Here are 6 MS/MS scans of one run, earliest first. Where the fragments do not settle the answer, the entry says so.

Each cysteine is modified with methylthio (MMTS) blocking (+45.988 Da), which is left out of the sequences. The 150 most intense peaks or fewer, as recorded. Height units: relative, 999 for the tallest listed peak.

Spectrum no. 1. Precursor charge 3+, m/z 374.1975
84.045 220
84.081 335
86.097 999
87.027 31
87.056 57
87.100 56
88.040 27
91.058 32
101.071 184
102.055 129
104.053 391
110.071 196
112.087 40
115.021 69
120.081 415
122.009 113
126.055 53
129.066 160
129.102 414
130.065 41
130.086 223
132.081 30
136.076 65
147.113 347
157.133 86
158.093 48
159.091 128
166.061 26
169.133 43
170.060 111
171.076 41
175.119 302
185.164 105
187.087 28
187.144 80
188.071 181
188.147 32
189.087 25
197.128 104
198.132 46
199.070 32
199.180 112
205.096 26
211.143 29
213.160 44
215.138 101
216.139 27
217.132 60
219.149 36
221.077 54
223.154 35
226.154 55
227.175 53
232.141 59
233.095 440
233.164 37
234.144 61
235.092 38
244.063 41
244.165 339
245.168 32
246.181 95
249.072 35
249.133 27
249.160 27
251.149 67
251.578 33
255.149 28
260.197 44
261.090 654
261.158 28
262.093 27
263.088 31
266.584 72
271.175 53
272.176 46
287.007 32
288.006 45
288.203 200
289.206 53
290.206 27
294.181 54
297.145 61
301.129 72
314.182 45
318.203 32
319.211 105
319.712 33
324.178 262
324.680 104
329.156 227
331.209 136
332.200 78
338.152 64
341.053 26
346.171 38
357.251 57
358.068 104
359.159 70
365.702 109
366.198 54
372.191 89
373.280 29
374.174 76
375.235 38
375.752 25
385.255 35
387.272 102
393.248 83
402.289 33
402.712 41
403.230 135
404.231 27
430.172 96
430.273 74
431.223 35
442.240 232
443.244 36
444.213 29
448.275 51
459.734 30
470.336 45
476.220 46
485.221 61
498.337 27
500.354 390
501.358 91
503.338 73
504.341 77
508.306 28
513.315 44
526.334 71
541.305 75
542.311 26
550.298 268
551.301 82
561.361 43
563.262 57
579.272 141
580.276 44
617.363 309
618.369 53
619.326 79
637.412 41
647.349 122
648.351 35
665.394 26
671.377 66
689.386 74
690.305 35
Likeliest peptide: RGDLVCVVGR isolated at M+1
Confidence: probable
From protein: Bile pigment transporter 1 (BPT1, P14772); Location: 664-673; Order not fixed by the main ion series: R1-D3
Fragment annotation: y1 +R (175.119); y2 +G (232.141); y3 +V (331.209); y4 +V (430.273); y5 +C (579.272); b3 +RGD (329.156); b4 +L (442.240); b5 +V (541.305); b6 +C (690.305); y1-NH3 (158.093); y3-NH3 (314.182); a5 (513.315); immonium L/I (86.097); immonium D (88.040); immonium R-NH3 (112.087); immonium L/I iso1 (87.100); b4 iso1 (443.244); b5 iso1 (542.311); y5 iso1 (580.276)

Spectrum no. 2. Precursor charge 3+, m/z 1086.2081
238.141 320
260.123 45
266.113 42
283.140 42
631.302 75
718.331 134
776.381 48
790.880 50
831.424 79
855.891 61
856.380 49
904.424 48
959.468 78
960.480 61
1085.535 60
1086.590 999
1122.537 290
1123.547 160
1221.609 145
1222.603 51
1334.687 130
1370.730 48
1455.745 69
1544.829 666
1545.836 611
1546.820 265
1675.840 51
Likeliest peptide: NPAPM(+15.99)HGHVILGSDHMPILVYQISPEETR isolated at M+2
Confidence: uncertain
Lower-ranked matches: NPAPMHGHVILGSDHM(+15.99)PILVYQISPEETR isolated at M+2 (outside chance)
From protein: Squalene epoxidase ERG1 (ERG1, P32476); Location: 241-269
Fragment annotation (top candidate): y5 (631.302); y6 +S (718.331); y7 +I (831.424); y8 +Q (959.468); y9 +Y (1122.537); y10 +V (1221.609); y11 +L (1334.687); y13 +PI (1544.829); y14 +M (1675.840); b3 +NPA (283.140); b16(2+) (855.891); b17(2+) +P (904.424); b3-NH3 (266.113); parent(3+) (1085.535); y8 iso1 (960.480); y9 iso1 (1123.547); y10 iso1 (1222.603); y13 iso1 (1545.836)

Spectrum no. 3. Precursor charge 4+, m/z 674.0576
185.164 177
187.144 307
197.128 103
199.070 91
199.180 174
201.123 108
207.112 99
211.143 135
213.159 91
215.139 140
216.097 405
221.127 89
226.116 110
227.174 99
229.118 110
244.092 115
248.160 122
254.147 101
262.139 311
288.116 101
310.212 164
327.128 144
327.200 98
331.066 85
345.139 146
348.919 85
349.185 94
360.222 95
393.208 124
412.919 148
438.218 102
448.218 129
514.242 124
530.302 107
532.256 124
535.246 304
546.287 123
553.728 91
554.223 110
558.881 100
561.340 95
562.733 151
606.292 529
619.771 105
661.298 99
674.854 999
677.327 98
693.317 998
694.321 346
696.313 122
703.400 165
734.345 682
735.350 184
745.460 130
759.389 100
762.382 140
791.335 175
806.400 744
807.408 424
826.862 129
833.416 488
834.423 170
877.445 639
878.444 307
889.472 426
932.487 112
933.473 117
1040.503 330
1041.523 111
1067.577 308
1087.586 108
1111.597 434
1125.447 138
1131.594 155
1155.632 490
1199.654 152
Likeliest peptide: GHSHIVQDCTLTADGAYALSASWDK isolated at M+1
Confidence: secure
From protein: Small ribosomal subunit protein RACK1 (ASC1, P38011); Location: 63-87; Order not fixed by the main ion series: G1-I5, V6-Q7, D8-T10, L11-G15, D24-K25
Fragment annotation: y2 +DK (262.139); y3 +W (448.218); y4 +S (535.246); y5 +A (606.292); y6 +S (693.317); y7 +L (806.400); y8 +A (877.445); y9 +Y (1040.503); b5 (532.256); b7 +VQ (759.389); b10(2+) +DCT (562.733); b15(2+) (791.335); b16(2+) +A (826.862); b20(3+) (696.313); y3-NH3(2+) (216.097); b5-H2O (514.242); b10-H2O(2+) (553.728); b10-NH3(2+) (554.223); int. IV-CO (185.164); int. TL-CO (187.144); int. TL-H2O (197.128); int. LS (201.123); int. IV (213.159); int. TL (215.139); int. QD (244.092); int. TAD (288.116); int. TADG (345.139); y6 iso1 (694.321); y7 iso1 (807.408); y8 iso1 (878.444)

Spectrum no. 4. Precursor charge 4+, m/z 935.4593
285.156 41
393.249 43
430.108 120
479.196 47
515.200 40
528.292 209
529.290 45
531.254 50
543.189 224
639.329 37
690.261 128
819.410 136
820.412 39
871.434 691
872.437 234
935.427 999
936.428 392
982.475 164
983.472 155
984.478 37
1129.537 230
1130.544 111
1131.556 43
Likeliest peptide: NVATYKPIDENNKDLIYDTSNSLFYYQPFHK isolated at M+1
Confidence: uncertain
Fragment annotation: y4 (528.292); y6 +YQ (819.410); y7 +Y (982.475); y8 +F (1129.537); b3 +NVA (285.156); y5-NH3 (639.329); b5-H2O (531.254); y6 iso1 (820.412); y7 iso1 (983.472); y7 iso2 (984.478); y8 iso1 (1130.544); y8 iso2 (1131.556)

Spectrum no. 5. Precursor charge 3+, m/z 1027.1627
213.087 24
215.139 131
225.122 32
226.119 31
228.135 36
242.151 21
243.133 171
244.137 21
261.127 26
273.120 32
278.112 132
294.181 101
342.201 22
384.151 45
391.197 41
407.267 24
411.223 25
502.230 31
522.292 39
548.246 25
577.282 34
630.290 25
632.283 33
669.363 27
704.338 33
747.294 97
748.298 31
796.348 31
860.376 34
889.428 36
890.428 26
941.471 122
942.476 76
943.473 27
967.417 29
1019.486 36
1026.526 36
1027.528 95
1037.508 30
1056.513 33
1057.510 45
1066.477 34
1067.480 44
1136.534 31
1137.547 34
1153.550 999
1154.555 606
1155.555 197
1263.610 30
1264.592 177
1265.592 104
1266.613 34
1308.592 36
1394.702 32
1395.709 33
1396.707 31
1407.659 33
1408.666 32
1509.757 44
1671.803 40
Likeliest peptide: ELVSGSSTQFTGNVYNLQPDGNTFDIFK isolated at M+1
Confidence: secure
From protein: Biotin--protein ligase (BPL1, P48445); Location: 654-681; Order not fixed by the main ion series: E1-L2, S4-Q9, F10-T11, G12-N13, Y15-N16, L17-Q18, G21-T23, F27-K28
Fragment annotation: y2 +FK (294.181); y3 +I (407.267); y4 +D (522.292); y5 +F (669.363); y8 +GNT (941.471); y9 +D (1056.513); y10 +P (1153.550); y10(2+) (577.282); y12 +LQ (1394.702); y14 +YN (1671.803); b2 +EL (243.133); b3 +V (342.201); b9 (889.428); b11 +FT (1137.547); b13 +GN (1308.592); b14 +V (1407.659); y10-NH3 (1136.534); y11-H2O (1263.610); y11-NH3 (1264.592); b2-H2O (225.122); b4-H2O (411.223); b10-NH3 (1019.486); a2 (215.139); int. PD (213.087); int. QP (226.119); int. NL (228.135); int. LQ (242.151); int. TGN (273.120); int. YN (278.112); int. PDGN (384.151); int. YNL (391.197); b2 iso1 (244.137); b9 iso1 (890.428); y8 iso1 (942.476); y8 iso2 (943.473); y9 iso1 (1057.510); y10 iso1 (1154.555); y10 iso2 (1155.555); y11-NH3 iso1 (1265.592); y12 iso1 (1395.709); y12 iso2 (1396.707); b14 iso1 (1408.666)

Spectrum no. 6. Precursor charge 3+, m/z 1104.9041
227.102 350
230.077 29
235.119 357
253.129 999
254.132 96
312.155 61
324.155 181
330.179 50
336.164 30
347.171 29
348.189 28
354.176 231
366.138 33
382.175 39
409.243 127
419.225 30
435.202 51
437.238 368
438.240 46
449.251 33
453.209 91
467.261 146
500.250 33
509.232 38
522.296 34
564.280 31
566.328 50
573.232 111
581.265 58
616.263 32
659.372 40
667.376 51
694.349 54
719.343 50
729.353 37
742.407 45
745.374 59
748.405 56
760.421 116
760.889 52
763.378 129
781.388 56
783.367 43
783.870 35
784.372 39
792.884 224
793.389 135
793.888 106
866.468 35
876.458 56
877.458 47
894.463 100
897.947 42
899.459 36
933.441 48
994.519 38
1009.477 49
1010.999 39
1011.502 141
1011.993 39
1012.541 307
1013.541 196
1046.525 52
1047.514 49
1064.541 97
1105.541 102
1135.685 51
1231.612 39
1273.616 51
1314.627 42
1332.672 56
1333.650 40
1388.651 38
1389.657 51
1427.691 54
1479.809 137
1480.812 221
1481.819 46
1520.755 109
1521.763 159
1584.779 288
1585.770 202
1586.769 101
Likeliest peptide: ISFFAQSLSTPIPEPLPVDNM(+15.99)PTFTVLTPH
Confidence: secure
Cleavage: one end was not made by the enzyme; Order not fixed by the main ion series: I1-F3, F4-Q6, S9-I12, P13-E14, P15-L16, P17-V18, N20-M21, P22-F24, P29-H30
Fragment annotation: y2 +PH (253.129); y3 +T (354.176); y4 +L (467.261); y5 +V (566.328); y6 +T (667.376); y9 +PTF (1012.541); y11 +NM(+15.99) (1273.616); y12 +D (1388.651); y14 +PV (1584.779); y14(2+) (792.884); y16(2+) +PL (897.947); y18(2+) +PE (1010.999); b3 +ISF (348.189); b6 +FAQ (694.349); b7 +S (781.388); b8 +L (894.463); y2-H2O (235.119); y3-H2O (336.164); y4-H2O (449.251); y9-H2O (994.519); y14-CH4SO(2+) (760.889); b3-H2O (330.179); b7-H2O (763.378); b8-H2O (876.458); b10-H2O (1064.541); a8 (866.468); int. PE (227.102); int. DN (230.077); int. PVD (312.155); int. PEP (324.155); int. FAQ (347.171); int. SFF (382.175); int. TPIP (409.243); int. PIPE (437.238); int. SFFA (453.209); int. PVDNM(+15.99) (573.232); int. PTFTVL (659.372); y2 iso1 (254.132); int. PIPE iso1 (438.240); y14(2+) iso1 (793.389); y14(2+) iso2 (793.888); b8-H2O iso1 (877.458); y9 iso1 (1013.541); y12 iso1 (1389.657); y14 iso1 (1585.770); y14 iso2 (1586.769)

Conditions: Sampled organism(s): Saccharomyces cerevisiae. Sample details: material: whole cell lysate, affinity pulldown eluate; medium: YPD; time: mid-exponential phase. For digestion, trypsin was used. Recorded on Q Exactive.